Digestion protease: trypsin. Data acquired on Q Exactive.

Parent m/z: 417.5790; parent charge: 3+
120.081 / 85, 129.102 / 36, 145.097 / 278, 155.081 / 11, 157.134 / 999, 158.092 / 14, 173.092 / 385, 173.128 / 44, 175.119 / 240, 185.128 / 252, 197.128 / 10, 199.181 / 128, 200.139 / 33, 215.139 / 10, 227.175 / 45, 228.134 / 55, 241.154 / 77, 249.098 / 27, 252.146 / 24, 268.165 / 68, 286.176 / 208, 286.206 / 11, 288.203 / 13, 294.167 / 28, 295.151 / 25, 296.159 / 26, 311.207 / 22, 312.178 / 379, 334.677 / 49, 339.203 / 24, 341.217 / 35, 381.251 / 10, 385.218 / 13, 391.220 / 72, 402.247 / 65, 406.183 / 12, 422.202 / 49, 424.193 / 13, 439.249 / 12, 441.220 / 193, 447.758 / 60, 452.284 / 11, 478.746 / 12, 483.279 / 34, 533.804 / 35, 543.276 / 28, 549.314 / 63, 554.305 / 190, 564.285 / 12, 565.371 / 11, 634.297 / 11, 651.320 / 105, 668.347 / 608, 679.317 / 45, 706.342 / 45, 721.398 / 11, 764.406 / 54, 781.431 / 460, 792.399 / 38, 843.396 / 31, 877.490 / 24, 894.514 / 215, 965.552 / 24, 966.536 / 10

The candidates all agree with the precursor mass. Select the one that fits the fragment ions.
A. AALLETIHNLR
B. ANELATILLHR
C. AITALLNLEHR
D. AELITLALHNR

Pick C, AITALLNLEHR. b and y ions matched: 3 for A, 2 for B, 15 for C and 1 for D.

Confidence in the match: very strong
Peak identities: 145.097 = internal TA-28 | 155.081 = internal TA-18 | 157.134 = a2 | 158.092 = y1-17 | 173.092 = internal TA | 175.119 = y1 | 185.128 = b2 | 197.128 = internal IT-18 | 199.181 = internal LL-28 | 200.139 = internal LN-28 | 215.139 = internal IT | 227.175 = internal LL | 228.134 = internal LN | 268.165 = b3-18 | 286.176 = b3 | 294.167 = y2-18 | 295.151 = y2-17 | 312.178 = y2 | 334.677 = y5(2+) | 339.203 = b4-18 | 341.217 = internal LLN | 391.220 = y6(2+) | 424.193 = y3-17 | 439.249 = y7-17(2+) | 441.220 = y3 | 447.758 = y7(2+) | 452.284 = b5-18 | 483.279 = y8(2+) | 533.804 = y9(2+) | 554.305 = y4 | 565.371 = b6-18 | 651.320 = y5-17 | 668.347 = y5 | 764.406 = y6-17 | 781.431 = y6 | 877.490 = y7-17 | 894.514 = y7 | 965.552 = y8